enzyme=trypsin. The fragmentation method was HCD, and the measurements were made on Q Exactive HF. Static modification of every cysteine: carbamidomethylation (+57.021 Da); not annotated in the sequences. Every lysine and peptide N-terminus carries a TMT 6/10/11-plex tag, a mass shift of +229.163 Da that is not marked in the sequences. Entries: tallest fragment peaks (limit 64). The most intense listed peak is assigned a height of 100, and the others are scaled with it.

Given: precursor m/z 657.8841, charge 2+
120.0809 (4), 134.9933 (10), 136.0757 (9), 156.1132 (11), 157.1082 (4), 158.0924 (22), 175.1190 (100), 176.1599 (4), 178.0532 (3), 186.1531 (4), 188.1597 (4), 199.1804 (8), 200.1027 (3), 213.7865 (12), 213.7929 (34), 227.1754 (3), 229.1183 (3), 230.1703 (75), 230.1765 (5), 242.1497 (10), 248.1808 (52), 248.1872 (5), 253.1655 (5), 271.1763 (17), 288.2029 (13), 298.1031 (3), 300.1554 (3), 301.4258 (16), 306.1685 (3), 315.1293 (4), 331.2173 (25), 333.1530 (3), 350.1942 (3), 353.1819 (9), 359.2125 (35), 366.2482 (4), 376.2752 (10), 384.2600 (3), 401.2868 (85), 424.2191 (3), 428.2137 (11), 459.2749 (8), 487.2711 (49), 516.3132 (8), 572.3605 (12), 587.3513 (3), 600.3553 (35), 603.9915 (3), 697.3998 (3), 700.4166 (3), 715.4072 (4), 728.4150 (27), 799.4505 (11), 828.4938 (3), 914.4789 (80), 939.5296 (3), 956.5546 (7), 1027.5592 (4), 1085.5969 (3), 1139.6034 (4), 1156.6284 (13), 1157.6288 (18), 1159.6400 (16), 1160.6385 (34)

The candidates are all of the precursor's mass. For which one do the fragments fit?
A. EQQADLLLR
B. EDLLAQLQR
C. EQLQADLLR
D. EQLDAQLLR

EQLQADLLR, listed as C. Matched fragment ions of the b and y series: 9 for A, 4 for B, 15 for C and 11 for D.

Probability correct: 99%
Matched peaks: y(1)-H2O = 157.1082, y(1)-NH3 = 158.0924, y(1) = 175.1190, int(LL-CO) = 199.1804, int(QA) = 200.1027, int(LL) = 227.1754, int(DL) = 229.1183, intact tag = 230.1703, int(QL) = 242.1497, y(2)-NH3 = 271.1763, y(2) = 288.2029, int(ADL) = 300.1554, int(QAD) = 315.1293, a(1) = 331.2173, b(1) = 359.2125, y(3)-NH3 = 384.2600, y(3) = 401.2868, int(LQAD) = 428.2137, a(2) = 459.2749, b(2) = 487.2711, y(4) = 516.3132, a(3) = 572.3605, y(5) = 587.3513, b(3) = 600.3553, y(6)-H2O = 697.3998, a(4) = 700.4166, y(6) = 715.4072, b(4) = 728.4150, b(5) = 799.4505, y(7) = 828.4938, b(6) = 914.4789, y(8)-NH3 = 939.5296, y(8) = 956.5546, b(7) = 1027.5592